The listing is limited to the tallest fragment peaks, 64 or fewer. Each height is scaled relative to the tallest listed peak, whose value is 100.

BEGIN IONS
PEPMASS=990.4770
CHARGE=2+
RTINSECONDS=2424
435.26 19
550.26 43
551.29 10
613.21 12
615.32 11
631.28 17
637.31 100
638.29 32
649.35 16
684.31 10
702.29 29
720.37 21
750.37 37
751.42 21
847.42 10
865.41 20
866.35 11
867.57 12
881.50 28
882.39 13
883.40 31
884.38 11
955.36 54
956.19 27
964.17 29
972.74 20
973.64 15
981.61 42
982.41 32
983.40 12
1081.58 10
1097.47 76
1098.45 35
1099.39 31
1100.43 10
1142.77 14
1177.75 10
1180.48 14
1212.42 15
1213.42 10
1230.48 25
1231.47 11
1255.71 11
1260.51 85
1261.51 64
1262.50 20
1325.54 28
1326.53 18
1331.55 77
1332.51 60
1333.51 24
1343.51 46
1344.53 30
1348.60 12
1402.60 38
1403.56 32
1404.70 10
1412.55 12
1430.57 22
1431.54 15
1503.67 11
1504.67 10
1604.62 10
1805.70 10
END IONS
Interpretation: VFETTAAYDTMISDFLR (prob. 99%)
Molecular formula: C89H134N20O29S
Matched intensity: 78%
Backbone bonds with an ion: 14 of 16
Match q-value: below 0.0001
Precursor neutral mass: 1978.939 Da
Ion assignments: 435.26 is y_3, 550.26 is y_4, 551.29 is y_4+i, 631.28 is b_6-H2O, 637.31 is y_5, 638.29 is y_5+i, 649.35 is b_6, 702.29 is b_7-H2O, 720.37 is b_7, 750.37 is y_6, 751.42 is y_6+i, 865.41 is b_8-H2O, 866.35 is b_8-H2O+i, 867.57 is y_15^2, 881.50 is y_7, 882.39 is y_7+i, 883.40 is b_8, 884.38 is b_8+i, 981.61 is precursor-H2O^2, 982.41 is y_8, 983.40 is y_8+i, 1097.47 is y_9, 1098.45 is y_9+i, 1212.42 is b_11-H2O, 1213.42 is b_11-H2O+i, 1230.48 is b_11, 1231.47 is b_11+i, 1260.51 is y_10, 1261.51 is y_10+i, 1325.54 is b_12-H2O, 1326.53 is b_12-H2O+i, 1331.55 is y_11, 1332.51 is y_11+i, 1343.51 is b_12, 1344.53 is b_12+i, 1402.60 is y_12, 1403.56 is y_12+i, 1412.55 is b_13-H2O, 1430.57 is b_13, 1431.54 is b_13+i, 1503.67 is y_13, 1504.67 is y_13+i, 1604.62 is y_14, 1805.70 is b_16

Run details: Species of origin: Eubacterium limosum. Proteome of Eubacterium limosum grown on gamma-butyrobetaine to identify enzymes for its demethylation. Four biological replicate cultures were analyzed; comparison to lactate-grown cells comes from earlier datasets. Recorded for this sample: strain: ATCC 8486; genome: CP019962.1; material: cells; treatment: gamma-butyrobetaine as growth substrate; dose: 50 mM; medium: defined anaerobic low salt medium. enzyme=trypsin. Measured on Orbitrap Fusion. Fragments were measured at unit resolution, so match them within 0.5 m/z.